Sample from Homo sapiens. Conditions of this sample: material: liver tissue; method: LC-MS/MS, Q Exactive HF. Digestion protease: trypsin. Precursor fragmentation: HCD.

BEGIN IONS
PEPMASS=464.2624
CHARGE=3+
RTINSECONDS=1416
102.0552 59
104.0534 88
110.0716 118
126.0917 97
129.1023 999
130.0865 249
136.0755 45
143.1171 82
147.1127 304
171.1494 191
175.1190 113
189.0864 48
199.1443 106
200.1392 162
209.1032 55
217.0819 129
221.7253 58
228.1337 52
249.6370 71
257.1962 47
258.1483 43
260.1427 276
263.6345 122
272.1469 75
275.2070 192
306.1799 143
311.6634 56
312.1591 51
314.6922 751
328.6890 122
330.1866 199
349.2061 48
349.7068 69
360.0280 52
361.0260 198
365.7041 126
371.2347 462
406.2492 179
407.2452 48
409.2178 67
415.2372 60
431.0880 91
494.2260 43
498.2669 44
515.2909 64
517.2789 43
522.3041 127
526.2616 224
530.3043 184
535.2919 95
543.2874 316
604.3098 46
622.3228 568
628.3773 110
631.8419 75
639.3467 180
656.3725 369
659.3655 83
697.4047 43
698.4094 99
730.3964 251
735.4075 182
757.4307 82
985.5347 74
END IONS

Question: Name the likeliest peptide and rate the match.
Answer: KREEILSEMKK
Estimated confidence: 99%

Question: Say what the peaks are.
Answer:
102.0552,immonium E
104.0534,immonium M
129.1023,y1-18
130.0865,y1-17
147.1127,y1
257.1962,y2-18
263.6345,b4-17^2
272.1469,b4^2
275.2070,y2
311.6634,y5^2
328.6890,b5^2
406.2492,y3
515.2909,a4
517.2789,y4-18
526.2616,b4-17
535.2919,y4
543.2874,b4
604.3098,y5-18
622.3228,y5
628.3773,a5
631.8419,y10^2
639.3467,b5-17
656.3725,b5
735.4075,y6
985.5347,b8

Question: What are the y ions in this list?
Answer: y1, y2, y3, y4, y5, y6 and y10.

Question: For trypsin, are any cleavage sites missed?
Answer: Missed cleavage count: 3; located after K1, R2 and K10.

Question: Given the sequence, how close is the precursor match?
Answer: From the calculated m/z, 464.2623, an error of +0.3 ppm follows.